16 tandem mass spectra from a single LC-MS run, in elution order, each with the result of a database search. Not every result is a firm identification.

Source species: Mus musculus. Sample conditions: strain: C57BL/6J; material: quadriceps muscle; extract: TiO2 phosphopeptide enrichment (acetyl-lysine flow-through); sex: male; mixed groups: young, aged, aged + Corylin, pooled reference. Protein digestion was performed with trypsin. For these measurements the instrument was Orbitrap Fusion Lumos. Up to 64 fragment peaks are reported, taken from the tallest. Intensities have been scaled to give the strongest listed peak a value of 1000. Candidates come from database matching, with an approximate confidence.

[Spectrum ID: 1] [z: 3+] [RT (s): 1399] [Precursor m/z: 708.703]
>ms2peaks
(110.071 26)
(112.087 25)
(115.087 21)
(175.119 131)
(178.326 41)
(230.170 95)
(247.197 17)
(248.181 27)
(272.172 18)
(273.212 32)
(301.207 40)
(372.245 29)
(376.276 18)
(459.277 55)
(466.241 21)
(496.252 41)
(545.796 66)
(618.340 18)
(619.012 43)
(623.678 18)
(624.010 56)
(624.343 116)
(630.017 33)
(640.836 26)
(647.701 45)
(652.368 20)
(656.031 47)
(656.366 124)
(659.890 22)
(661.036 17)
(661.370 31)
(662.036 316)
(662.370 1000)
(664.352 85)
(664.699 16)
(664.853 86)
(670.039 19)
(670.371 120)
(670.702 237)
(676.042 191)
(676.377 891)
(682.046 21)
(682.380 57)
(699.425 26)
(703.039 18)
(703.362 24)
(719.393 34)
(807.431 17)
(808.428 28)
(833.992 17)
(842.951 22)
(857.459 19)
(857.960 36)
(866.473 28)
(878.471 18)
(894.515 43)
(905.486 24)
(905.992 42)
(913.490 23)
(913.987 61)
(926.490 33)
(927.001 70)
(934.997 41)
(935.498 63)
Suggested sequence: (tmt)-AASPYSQRPAS(ph)PTAVRR
Confidence in the match: probable
PTMs: a TMT 6/10/11-plex tag on the N-terminus and phosphorylation on S11
Peak identities:
676.042 → parent-H3PO4+++
175.119 → y1
230.170 → tag ion
664.853 → b11-H3PO4++ iso1
664.352 → b11-H3PO4++
545.796 → b8++
459.277 → b3
301.207 → b1
719.393 → b5
273.212 → a1
372.245 → b2
699.425 → y6
112.087 → immonium R-NH3
703.362 → y12++

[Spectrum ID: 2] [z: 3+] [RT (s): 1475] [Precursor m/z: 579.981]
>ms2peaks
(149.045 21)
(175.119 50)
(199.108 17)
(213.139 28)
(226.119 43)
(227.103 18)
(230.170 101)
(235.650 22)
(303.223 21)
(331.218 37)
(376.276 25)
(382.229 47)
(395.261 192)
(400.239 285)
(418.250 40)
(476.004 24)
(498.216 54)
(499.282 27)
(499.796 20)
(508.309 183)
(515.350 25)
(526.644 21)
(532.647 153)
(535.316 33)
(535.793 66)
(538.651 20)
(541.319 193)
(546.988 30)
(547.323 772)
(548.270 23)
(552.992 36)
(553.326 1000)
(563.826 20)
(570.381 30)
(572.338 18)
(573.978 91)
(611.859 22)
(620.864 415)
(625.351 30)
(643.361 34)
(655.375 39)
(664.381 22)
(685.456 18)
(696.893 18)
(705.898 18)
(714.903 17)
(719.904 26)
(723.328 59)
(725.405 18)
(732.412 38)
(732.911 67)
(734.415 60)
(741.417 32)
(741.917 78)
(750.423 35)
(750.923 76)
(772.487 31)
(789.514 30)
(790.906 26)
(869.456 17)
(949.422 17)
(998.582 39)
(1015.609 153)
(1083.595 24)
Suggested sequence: (tmt)-TS(ph)PQPESGIK(tmt)R
Confidence in the match: confident
PTMs: a TMT 6/10/11-plex tag on the N-terminus, phosphorylation on S2 and a TMT 6/10/11-plex tag on K10
Peak identities:
547.323 → parent-H3PO4+++
620.864 → y9++
400.239 → b2-H3PO4
395.261 → y5++
508.309 → y7++
1015.609 → y7
230.170 → tag ion
573.978 → parent-H2O+++
723.328 → b4
498.216 → b2
175.119 → y1
226.119 → internal-PQ
998.582 → y7-NH3
655.375 → y10-H3PO4++
331.218 → b1
772.487 → y5-NH3
625.351 → b4-H3PO4
789.514 → y5
515.350 → y2-NH3
611.859 → y9-H2O++
303.223 → a1
499.796 → y7-NH3++
563.826 → y8-NH3++
685.456 → y4-NH3
572.338 → y8++
227.103 → internal-PE
199.108 → internal-PE-CO
949.422 → b6

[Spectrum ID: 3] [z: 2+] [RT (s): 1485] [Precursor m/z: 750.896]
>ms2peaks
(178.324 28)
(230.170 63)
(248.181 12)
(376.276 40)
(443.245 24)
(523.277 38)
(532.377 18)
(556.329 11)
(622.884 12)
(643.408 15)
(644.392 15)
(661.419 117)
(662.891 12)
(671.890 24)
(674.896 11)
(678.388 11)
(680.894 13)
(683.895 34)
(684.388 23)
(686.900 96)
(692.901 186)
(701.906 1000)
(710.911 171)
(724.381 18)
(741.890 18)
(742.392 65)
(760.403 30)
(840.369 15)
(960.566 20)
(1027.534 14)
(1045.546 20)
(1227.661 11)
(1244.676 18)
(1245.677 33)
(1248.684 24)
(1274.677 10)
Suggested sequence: (tmt)-T(ph)QSVDERK(tmt)
Confidence in the match: possible
Not ruled out: (tmt)-TQS(ph)VDERK(tmt), possible
These differ only in where the modification sits.
Peak identities, assuming the first:
701.906 → parent-H3PO4++
661.419 → y3
742.392 → parent-NH3++
230.170 → tag ion
376.276 → y1
741.890 → parent-H2O++
532.377 → y2
643.408 → y3-H2O
840.369 → b5
644.392 → y3-NH3
1027.534 → b7-H3PO4

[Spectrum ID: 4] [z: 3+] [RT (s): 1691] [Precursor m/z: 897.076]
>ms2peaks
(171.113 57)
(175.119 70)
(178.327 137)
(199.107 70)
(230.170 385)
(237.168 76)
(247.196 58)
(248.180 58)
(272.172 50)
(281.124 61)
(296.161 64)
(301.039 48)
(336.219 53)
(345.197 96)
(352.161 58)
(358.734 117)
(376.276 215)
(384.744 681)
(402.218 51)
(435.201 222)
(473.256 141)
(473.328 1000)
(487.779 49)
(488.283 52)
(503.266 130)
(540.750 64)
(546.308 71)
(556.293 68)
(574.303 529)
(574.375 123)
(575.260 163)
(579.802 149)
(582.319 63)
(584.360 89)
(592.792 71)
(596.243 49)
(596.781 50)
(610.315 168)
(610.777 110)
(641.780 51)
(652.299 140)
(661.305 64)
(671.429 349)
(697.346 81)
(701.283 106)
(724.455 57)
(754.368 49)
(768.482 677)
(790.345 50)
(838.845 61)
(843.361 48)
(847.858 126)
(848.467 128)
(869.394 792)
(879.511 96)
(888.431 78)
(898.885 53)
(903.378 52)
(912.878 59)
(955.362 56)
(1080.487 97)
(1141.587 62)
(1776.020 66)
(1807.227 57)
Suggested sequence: (tmt)-DGAHSGDPNS(ph)ATEEDEPPTPK(tmt)
Confidence in the match: confident
PTMs: a TMT 6/10/11-plex tag on the N-terminus, phosphorylation on S10 and a TMT 6/10/11-plex tag on K21
Peak identities:
473.328 → y2
869.394 → b7
384.744 → y5++
768.482 → y5
230.170 → tag ion
671.429 → y4
435.201 → b7++
376.276 → y1
610.315 → b4
575.260 → b10-H3PO4++
473.256 → b3
847.858 → b15-H3PO4++
574.375 → y3
610.777 → b11-H3PO4++
701.283 → b12-H2O++
1080.487 → b9
879.511 → y6-H2O
345.197 → b1
697.346 → b5
237.168 → y2++
199.107 → internal-PT
661.305 → b12-H3PO4++
296.161 → internal-PPT
540.750 → b9++
582.319 → a4
1141.587 → y8
171.113 → internal-PT-CO
336.219 → y4++
402.218 → b2
790.345 → b14-H3PO4++
754.368 → b6

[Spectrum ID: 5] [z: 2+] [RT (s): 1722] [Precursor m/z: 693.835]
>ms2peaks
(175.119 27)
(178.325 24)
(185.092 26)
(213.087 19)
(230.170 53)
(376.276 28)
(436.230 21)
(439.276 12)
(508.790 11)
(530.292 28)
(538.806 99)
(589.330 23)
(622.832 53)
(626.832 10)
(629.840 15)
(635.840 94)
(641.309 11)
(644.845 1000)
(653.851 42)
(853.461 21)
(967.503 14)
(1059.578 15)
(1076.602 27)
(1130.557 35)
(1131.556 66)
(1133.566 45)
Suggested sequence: (ac)-S(ph)TPGK(tmt)ENFR
Confidence in the match: probable
Not ruled out: (ac)-ST(ph)PGK(tmt)ENFR, unlikely
These differ only in where the modification sits.
PTMs: acetylation on the N-terminus, phosphorylation on S1 and a TMT 6/10/11-plex tag on K5
Peak identities, assuming the first:
644.845 → parent-H3PO4++
538.806 → y7++
230.170 → tag ion
530.292 → y7-NH3++
175.119 → y1
1076.602 → y7
589.330 → y8++
436.230 → y3
853.461 → b6-H3PO4
213.087 → b2-H3PO4
1059.578 → y7-NH3
967.503 → b7-H3PO4

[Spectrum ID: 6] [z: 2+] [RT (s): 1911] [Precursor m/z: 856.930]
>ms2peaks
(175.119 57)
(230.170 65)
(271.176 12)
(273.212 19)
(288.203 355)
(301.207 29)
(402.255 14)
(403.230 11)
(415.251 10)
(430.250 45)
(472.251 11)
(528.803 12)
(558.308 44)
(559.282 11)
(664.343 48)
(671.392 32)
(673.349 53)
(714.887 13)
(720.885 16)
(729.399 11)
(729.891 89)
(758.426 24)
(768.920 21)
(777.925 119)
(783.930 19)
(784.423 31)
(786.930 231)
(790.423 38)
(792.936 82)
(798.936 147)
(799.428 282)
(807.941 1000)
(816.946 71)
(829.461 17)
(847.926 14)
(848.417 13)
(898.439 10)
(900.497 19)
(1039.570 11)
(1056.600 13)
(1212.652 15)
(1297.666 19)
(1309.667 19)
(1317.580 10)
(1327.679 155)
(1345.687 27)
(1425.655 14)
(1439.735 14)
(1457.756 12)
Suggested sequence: (tmt)-AEQLSAARSS(ph)DLR
Confidence in the match: possible
Not ruled out: (tmt)-AEQLSAARS(ph)SDLR, possible
These differ only in where the modification sits.
Peak identities, assuming the first:
807.941 → parent-H3PO4++
288.203 → y2
1327.679 → b11-H3PO4
230.170 → tag ion
175.119 → y1
664.343 → b11-H3PO4++
430.250 → b2
558.308 → b3
671.392 → b4
301.207 → b1
758.426 → b5
273.212 → a1
900.497 → b7
829.461 → b6
720.885 → b12-H3PO4++
1212.652 → b10-H3PO4
847.926 → parent-H2O++
1425.655 → b11
402.255 → a2
848.417 → parent-NH3++
1056.600 → b8
271.176 → y2-NH3
528.803 → b8++
559.282 → y5-H3PO4
403.230 → y3
1039.570 → b8-NH3
472.251 → y4-H3PO4

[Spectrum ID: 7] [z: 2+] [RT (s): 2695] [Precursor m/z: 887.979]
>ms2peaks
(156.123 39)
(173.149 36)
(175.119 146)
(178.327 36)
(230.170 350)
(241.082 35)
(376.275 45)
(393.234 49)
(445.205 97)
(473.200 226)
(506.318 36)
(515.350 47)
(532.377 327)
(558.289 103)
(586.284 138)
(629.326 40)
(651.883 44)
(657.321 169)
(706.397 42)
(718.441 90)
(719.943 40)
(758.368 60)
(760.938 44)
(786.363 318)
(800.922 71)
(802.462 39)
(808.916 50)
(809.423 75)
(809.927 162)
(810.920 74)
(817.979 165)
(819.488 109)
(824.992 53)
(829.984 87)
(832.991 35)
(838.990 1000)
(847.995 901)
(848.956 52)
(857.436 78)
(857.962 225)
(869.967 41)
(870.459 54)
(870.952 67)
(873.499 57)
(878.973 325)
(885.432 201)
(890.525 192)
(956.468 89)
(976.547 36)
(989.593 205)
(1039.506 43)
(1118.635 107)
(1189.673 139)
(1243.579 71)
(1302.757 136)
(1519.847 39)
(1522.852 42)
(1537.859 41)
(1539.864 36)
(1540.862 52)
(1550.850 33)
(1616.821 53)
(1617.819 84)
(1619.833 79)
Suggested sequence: (tmt)-Y(ph)LAEVATGEK(tmt)R
Confidence in the match: confident
PTMs: a TMT 6/10/11-plex tag on the N-terminus, phosphorylation on Y1 and a TMT 6/10/11-plex tag on K10
Peak identities:
838.990 → parent-H3PO4++
230.170 → tag ion
532.377 → y2
878.973 → parent-H2O++
786.363 → b4
473.200 → b1
989.593 → y7
885.432 → b5
890.525 → y6
657.321 → b3
175.119 → y1
1189.673 → y9
586.284 → b2
1302.757 → y10
819.488 → y5
1118.635 → y8
558.289 → a2
445.205 → a1
718.441 → y4
956.468 → b6
857.436 → a5
1243.579 → b9
800.922 → b10++
758.368 → a4
873.499 → y6-NH3
515.350 → y2-NH3
651.883 → y10++
1039.506 → b7-H2O
629.326 → a3
802.462 → y5-NH3

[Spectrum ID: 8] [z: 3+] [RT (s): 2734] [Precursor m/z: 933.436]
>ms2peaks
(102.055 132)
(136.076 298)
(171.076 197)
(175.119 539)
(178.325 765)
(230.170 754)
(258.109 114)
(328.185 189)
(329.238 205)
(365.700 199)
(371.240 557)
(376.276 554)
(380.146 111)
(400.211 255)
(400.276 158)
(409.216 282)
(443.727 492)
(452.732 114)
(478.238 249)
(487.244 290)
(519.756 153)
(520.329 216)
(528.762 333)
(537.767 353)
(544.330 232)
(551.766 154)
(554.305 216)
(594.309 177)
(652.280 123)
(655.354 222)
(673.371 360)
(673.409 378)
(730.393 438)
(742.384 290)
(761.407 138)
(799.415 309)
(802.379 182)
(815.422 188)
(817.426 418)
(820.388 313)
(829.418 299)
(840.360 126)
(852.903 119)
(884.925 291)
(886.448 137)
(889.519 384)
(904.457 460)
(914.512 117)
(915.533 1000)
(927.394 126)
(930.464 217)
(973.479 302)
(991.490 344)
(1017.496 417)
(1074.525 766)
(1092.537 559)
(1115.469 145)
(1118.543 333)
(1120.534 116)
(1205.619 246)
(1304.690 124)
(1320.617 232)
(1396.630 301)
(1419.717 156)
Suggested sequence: (tmt)-VAGSEGSSSTLVDYTSTSSTGGS(ph)PVR
Confidence in the match: confident
PTMs: a TMT 6/10/11-plex tag on the N-terminus and phosphorylation on S23
Peak identities:
1074.525 → b10-H2O
230.170 → tag ion
1092.537 → b10
371.240 → y3
175.119 → y1
904.457 → b8
730.393 → b6
817.426 → b7
1017.496 → y11-H3PO4
673.371 → b5
991.490 → b9
1118.543 → y12-H3PO4
799.415 → b7-H2O
973.479 → b9-H2O
1396.630 → y14-H3PO4
829.418 → y9-H3PO4
136.076 → immonium Y
742.384 → y8-H3PO4
1205.619 → b11
544.330 → b4
930.464 → y10-H3PO4
554.305 → y6-H3PO4
329.238 → b1
328.185 → internal-LVD
400.276 → b2
1419.717 → b13
1115.469 → y11
886.448 → b8-H2O
102.055 → immonium E
927.394 → y9
840.360 → y8
1304.690 → b12
652.280 → y6
380.146 → internal-DYT

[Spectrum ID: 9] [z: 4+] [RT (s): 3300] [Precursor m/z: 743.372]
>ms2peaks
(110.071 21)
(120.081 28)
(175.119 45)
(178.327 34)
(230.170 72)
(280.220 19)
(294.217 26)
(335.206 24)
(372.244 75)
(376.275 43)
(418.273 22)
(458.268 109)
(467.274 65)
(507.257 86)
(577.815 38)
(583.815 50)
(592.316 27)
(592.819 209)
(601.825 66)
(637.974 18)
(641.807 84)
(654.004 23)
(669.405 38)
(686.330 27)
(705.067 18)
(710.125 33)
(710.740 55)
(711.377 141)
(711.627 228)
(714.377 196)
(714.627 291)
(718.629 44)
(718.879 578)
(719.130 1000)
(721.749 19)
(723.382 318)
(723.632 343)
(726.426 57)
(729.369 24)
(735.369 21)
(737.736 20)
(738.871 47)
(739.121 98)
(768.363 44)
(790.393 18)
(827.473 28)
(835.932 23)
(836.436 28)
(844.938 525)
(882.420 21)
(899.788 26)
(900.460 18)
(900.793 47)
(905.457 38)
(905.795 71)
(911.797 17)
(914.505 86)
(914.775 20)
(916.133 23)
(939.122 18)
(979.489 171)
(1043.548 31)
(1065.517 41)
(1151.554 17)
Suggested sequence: (tmt)-K(tmt)SS(ph)GDGPDLRDNFESTGPLANVR
Confidence in the match: possible
Not ruled out: (tmt)-K(tmt)S(ph)SGDGPDLRDNFESTGPLANVR, unlikely
These differ only in where the modification sits.
Peak identities, assuming the first:
719.130 → parent-H3PO4++++ iso1
718.879 → parent-H3PO4++++
844.938 → y15++
592.819 → b8-H3PO4++
979.489 → y18++
458.268 → b5-H3PO4++
739.121 → parent-NH3++++
507.257 → b5++
914.505 → y9
641.807 → b8++
372.244 → b3-H3PO4++
230.170 → tag ion
726.426 → y7
738.871 → parent-H2O++++
175.119 → y1
1065.517 → y20++
669.405 → y6
1043.548 → y10
120.081 → immonium F
827.473 → y8
836.436 → y15-H2O++ iso1
686.330 → b14+++
294.217 → b1++
335.206 → y6++
835.932 → y15-H2O++
882.420 → b12-NH3++

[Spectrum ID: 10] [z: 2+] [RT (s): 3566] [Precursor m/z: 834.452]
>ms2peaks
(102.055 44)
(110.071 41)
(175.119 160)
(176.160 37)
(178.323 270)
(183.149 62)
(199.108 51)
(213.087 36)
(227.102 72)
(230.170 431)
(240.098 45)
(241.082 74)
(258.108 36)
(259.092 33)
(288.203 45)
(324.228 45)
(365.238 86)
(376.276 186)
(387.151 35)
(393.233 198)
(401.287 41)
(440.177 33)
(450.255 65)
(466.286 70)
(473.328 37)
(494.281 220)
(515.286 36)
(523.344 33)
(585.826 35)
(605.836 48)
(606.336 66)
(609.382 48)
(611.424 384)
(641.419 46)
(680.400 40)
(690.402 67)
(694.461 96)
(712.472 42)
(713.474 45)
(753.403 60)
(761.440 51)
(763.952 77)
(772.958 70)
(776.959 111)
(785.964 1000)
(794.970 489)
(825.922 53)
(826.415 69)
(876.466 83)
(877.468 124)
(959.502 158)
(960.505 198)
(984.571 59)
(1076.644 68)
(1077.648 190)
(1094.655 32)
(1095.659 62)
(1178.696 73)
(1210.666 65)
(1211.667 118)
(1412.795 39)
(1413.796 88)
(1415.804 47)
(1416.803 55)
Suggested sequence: (tmt)-YTPVADT(ph)PILIR
Confidence in the match: confident
PTMs: a TMT 6/10/11-plex tag on the N-terminus and phosphorylation on T7
Peak identities:
230.170 → tag ion
611.424 → y5
494.281 → b2
393.233 → b1
175.119 → y1
959.502 → b7-H3PO4
694.461 → y6-H3PO4
365.238 → a1
876.466 → b6
466.286 → a2
1076.644 → y10-H3PO4
690.402 → b4
761.440 → b5
288.203 → y2
324.228 → internal-PIL
401.287 → y3

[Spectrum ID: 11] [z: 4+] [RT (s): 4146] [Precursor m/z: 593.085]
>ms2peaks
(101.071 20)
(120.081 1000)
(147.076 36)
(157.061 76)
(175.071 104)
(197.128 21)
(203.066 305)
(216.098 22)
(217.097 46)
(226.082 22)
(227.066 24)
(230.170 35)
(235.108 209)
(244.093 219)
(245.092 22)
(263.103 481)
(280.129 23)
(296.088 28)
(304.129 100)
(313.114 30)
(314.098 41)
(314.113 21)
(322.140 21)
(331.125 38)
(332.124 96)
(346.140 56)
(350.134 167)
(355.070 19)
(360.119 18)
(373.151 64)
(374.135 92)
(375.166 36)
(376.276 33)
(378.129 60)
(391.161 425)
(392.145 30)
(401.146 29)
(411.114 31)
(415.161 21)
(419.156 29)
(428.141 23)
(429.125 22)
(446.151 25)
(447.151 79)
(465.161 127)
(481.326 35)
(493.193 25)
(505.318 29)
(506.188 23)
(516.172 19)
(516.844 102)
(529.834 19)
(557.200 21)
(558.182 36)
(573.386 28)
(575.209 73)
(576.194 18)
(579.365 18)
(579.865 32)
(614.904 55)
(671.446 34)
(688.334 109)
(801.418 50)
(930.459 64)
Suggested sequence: (tmt)-DIDDLELT(ph)LAK(tmt)VEK(tmt)
Confidence in the match: probable
PTMs: a TMT 6/10/11-plex tag on the N-terminus, phosphorylation on T8, a TMT 6/10/11-plex tag on K11 and a TMT 6/10/11-plex tag on K14
Peak identities:
688.334 → b4
516.844 → y5++
930.459 → b6
614.904 → y7-H3PO4++
801.418 → b5
481.326 → y4++
230.170 → tag ion
671.446 → y8-H3PO4++
376.276 → y1
505.318 → y2
573.386 → y6++

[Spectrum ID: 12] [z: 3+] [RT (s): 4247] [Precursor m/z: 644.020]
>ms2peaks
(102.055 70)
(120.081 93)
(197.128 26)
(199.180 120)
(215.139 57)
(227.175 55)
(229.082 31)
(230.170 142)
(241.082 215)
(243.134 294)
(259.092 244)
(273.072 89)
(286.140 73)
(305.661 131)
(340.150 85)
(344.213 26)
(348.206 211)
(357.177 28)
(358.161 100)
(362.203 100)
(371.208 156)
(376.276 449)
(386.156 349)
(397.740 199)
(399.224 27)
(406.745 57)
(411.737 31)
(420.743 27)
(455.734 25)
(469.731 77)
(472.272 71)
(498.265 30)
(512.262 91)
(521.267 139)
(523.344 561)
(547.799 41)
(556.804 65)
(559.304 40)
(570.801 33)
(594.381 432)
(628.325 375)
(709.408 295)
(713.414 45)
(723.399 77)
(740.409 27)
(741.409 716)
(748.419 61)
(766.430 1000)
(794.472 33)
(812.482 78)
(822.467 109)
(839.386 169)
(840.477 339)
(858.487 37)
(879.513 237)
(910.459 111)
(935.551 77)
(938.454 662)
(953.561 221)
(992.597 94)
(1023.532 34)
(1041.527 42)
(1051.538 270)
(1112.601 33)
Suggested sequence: (tmt)-NQSS(ph)LVLIGDAFK(tmt)
Confidence in the match: probable
PTMs: a TMT 6/10/11-plex tag on the N-terminus, phosphorylation on S4 and a TMT 6/10/11-plex tag on K13
Peak identities:
766.430 → y5
741.409 → b5-H3PO4
938.454 → b6
523.344 → y2
376.276 → y1
594.381 → y3
628.325 → b4-H3PO4
840.477 → b6-H3PO4
709.408 → y4
1051.538 → b7
879.513 → y6
953.561 → b7-H3PO4
839.386 → b5
230.170 → tag ion
199.180 → internal-LI-CO
910.459 → a6
992.597 → y7
120.081 → immonium F
286.140 → internal-IGD
472.272 → b2
748.419 → y5-H2O
227.175 → internal-LI
559.304 → b3
357.177 → internal-IGDA
399.224 → internal-LIGD
344.213 → b1

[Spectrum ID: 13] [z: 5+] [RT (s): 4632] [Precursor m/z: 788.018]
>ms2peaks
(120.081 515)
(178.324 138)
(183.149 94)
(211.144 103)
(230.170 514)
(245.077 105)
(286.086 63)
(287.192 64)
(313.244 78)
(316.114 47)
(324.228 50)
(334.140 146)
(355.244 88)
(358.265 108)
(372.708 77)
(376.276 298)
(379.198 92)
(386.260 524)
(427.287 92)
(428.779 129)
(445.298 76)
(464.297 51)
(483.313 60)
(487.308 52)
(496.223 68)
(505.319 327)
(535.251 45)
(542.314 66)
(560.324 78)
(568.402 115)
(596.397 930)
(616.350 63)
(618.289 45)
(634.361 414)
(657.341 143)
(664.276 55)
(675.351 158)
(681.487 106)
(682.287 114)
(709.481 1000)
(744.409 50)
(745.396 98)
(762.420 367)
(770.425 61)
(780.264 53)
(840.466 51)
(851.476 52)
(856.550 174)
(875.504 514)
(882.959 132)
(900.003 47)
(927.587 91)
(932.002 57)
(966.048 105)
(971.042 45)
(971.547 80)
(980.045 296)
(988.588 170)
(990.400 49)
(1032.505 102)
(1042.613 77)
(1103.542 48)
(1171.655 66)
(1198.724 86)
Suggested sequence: (tmt)-GVPIIFADELDDSK(tmt)PPPS(ph)SSM(ox)PLILQEEK(tmt)
Confidence in the match: unlikely
Not ruled out: (tmt)-GVPIIFADELDDSK(tmt)PPPSSS(ph)M(ox)PLILQEEK(tmt), unlikely; (tmt)-GVPIIFADELDDSK(tmt)PPPSS(ph)SM(ox)PLILQEEK(tmt), unlikely; (tmt)-GVPIIFADELDDS(ph)K(tmt)PPPSSSM(ox)PLILQEEK(tmt), unlikely
These differ only in where the modification sits.
Peak identities, assuming the first:
709.481 → b5
596.397 → b4
386.260 → b2
120.081 → immonium F
875.504 → y5
230.170 → tag ion
634.361 → y3
762.420 → y4
505.319 → y2
376.276 → y1
980.045 → b14++
856.550 → b6
988.588 → y6
675.351 → internal-DDSK(tmt)
334.140 → internal-FAD
568.402 → a4
358.265 → a2
681.487 → a5
245.077 → internal-DE
211.144 → internal-PI
745.396 → y4-NH3
183.149 → internal-PI-CO
427.287 → internal-SK(tmt)-H2O
927.587 → b7
1198.724 → y8
971.547 → b14-H2O++ iso1
560.324 → internal-DSK(tmt)
1042.613 → b8
372.708 → y4-H2O++
445.298 → internal-SK(tmt)
1171.655 → b9
542.314 → internal-DSK(tmt)-H2O
287.192 → b1
616.350 → y3-H2O
483.313 → b3
487.308 → y2-H2O
744.409 → y4-H2O
324.228 → internal-PII
316.114 → internal-ADE
971.042 → b14-H2O++

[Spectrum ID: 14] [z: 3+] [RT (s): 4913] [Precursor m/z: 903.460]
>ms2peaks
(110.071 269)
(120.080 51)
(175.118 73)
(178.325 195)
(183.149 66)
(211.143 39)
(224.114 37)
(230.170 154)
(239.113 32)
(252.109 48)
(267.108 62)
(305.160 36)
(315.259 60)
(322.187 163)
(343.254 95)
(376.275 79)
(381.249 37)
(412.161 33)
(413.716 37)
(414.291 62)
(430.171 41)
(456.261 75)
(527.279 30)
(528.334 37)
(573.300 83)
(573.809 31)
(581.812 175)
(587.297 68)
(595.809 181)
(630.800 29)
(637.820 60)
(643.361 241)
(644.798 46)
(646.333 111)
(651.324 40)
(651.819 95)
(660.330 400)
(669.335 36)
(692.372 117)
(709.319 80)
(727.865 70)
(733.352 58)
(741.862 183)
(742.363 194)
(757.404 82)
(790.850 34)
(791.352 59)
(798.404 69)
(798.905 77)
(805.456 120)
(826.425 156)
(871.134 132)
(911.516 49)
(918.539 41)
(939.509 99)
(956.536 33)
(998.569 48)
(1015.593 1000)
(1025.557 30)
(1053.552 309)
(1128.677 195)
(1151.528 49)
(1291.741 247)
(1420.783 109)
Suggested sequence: (tmt)-IANDNS(ph)LNHEYLPILGLAEFR
Confidence in the match: confident
PTMs: a TMT 6/10/11-plex tag on the N-terminus and phosphorylation on S6
Peak identities:
1015.593 → y9
660.330 → b10-H3PO4++
1053.552 → b8-H3PO4
110.071 → immonium H
1291.741 → y11
643.361 → b4
1128.677 → y10
742.363 → b11-H3PO4++ iso1
741.862 → b11-H3PO4++
595.809 → b9-H3PO4++
322.187 → y2
826.425 → b6-H3PO4
230.170 → tag ion
805.456 → y7
692.372 → y6
1420.783 → y12
939.509 → b7-H3PO4
343.254 → b1
757.404 → b5
709.319 → b10++
798.905 → b12-H3PO4++ iso1
175.118 → y1
798.404 → b12-H3PO4++
183.149 → internal-LP-CO
414.291 → b2
267.108 → internal-HE
315.259 → a1
791.352 → b11++ iso1
120.080 → immonium F
1151.528 → b8
998.569 → y9-NH3
252.109 → internal-NH
644.798 → b9++
918.539 → y8
430.171 → internal-HEY
211.143 → internal-LP
224.114 → internal-NH-CO
528.334 → b3
381.249 → internal-PILG
305.160 → y2-NH3
790.850 → b11++
412.161 → internal-HEY-H2O
239.113 → internal-HE-CO

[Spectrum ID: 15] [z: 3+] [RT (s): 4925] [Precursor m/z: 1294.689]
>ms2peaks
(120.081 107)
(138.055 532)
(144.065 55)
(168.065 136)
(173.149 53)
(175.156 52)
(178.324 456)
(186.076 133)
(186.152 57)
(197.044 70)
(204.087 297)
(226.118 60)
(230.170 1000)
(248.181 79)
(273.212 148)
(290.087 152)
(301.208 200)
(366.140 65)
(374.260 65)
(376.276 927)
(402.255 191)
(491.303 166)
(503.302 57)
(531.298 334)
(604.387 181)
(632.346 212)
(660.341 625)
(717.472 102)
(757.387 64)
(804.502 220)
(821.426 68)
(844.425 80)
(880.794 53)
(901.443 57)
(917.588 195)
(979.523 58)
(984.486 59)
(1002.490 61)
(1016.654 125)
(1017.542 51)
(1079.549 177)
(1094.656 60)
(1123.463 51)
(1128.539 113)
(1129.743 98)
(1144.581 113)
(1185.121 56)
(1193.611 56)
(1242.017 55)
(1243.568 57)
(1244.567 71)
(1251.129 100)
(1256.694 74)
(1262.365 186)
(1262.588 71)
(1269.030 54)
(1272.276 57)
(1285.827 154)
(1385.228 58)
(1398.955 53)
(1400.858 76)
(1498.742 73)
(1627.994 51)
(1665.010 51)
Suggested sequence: (tmt)-ATEEPSGTGS(ph)DELIK(tmt)SDQVNGVLVLSLLDK(tmt)
Confidence in the match: likely
Not ruled out: (tmt)-ATEEPSGTGSDELIK(tmt)S(ph)DQVNGVLVLSLLDK(tmt), unlikely
These differ only in where the modification sits.
Peak identities, assuming the first:
230.170 → tag ion
376.276 → y1
660.341 → b4
531.298 → b3
804.502 → y5
632.346 → a4
301.208 → b1
917.588 → y6
402.255 → b2
604.387 → y3
1079.549 → b17-H3PO4++
491.303 → y2
1285.827 → y10
273.212 → a1
1016.654 → y7
1128.539 → b17++
717.472 → y4
1129.743 → y8
844.425 → b6
1244.567 → b11-H3PO4 iso1
374.260 → a2
757.387 → b5
1002.490 → b8
984.486 → b8-H2O
503.302 → a3
901.443 → b7
1243.568 → b11-H3PO4

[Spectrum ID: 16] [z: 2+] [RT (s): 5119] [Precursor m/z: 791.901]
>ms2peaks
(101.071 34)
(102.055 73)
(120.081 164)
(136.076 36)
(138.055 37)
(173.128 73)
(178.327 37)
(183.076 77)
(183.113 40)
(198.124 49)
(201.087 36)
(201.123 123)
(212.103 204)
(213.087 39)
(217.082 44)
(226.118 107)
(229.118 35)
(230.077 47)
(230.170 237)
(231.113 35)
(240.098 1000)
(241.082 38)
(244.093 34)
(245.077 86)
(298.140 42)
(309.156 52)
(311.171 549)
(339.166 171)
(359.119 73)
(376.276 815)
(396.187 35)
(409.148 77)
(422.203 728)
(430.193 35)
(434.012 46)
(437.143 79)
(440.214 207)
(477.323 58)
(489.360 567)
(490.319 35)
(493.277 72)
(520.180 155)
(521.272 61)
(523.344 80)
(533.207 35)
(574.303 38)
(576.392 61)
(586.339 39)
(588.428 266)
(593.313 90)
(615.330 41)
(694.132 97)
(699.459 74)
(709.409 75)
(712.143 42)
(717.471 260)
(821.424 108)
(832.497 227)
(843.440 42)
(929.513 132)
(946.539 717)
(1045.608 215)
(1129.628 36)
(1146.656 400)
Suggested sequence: (ac)-AS(ph)GVTVNDEVIK(tmt)
Confidence in the match: confident
PTMs: acetylation on the N-terminus, phosphorylation on S2 and a TMT 6/10/11-plex tag on K12
Peak identities:
240.098 → b3-H3PO4
376.276 → y1
946.539 → y6
489.360 → y2
1146.656 → y8
588.428 → y3
717.471 → y4
230.170 → tag ion
832.497 → y5
1045.608 → y7
440.214 → b5-H3PO4
339.166 → b4-H3PO4
520.180 → b5-H2O
929.513 → y6-NH3
201.123 → internal-VT
245.077 → internal-DE
437.143 → b4
183.076 → b2-H3PO4
409.148 → a4
699.459 → y4-H2O
102.055 → immonium E
173.128 → internal-VT-CO
359.119 → internal-NDE
230.077 → internal-ND
217.082 → internal-DE-CO
183.113 → internal-VT-H2O
1129.628 → y8-NH3
430.193 → internal-TVND
229.118 → internal-EV